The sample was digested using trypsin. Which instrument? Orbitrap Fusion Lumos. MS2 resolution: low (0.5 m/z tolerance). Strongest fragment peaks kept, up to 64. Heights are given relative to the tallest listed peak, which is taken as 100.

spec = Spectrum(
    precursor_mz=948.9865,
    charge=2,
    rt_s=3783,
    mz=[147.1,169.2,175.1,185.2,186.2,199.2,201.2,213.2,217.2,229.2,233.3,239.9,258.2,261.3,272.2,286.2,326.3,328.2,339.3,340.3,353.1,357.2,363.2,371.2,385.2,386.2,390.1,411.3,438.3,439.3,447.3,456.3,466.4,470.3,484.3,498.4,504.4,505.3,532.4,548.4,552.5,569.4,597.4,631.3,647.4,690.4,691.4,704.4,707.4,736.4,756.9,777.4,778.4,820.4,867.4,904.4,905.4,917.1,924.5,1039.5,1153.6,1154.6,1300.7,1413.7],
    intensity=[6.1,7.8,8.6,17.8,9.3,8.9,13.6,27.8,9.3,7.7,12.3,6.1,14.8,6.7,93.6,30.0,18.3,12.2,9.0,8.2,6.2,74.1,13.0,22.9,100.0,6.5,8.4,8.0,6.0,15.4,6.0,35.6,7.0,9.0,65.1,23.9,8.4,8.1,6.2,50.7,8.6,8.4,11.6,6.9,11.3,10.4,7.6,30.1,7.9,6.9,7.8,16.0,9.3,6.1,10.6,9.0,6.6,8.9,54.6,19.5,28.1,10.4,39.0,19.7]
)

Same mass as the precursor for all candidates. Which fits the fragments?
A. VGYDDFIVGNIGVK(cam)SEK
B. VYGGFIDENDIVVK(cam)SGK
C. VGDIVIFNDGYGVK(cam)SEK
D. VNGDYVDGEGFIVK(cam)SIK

The answer is C.

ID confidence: 0.90
Matched peaks:
| m/z | ion |
|---|---|
| 147.1 | y1 +K |
| 363.2 | y3 +SE |
| 548.4 | y4 +K(cam) |
| 647.4 | y5 +V |
| 704.4 | y6 +G |
| 867.4 | y7 +Y |
| 924.5 | y8 +G |
| 1039.5 | y9 +D |
| 1153.6 | y10 +N |
| 1300.7 | y11 +F |
| 1413.7 | y12 +I |
| 707.4 | y12++ |
| 756.9 | y13++ +V |
| 272.2 | b3 +VGD |
| 385.2 | b4 +I |
| 484.3 | b5 +V |
| 597.4 | b6 +I |
| 258.2 | y2-H2O |
| 466.4 | b5-H2O |
| 357.2 | a4 |
| 456.3 | a5 |
| 569.4 | a6 |
| 386.2 | b4 iso1 |
| 1154.6 | y10 iso1 |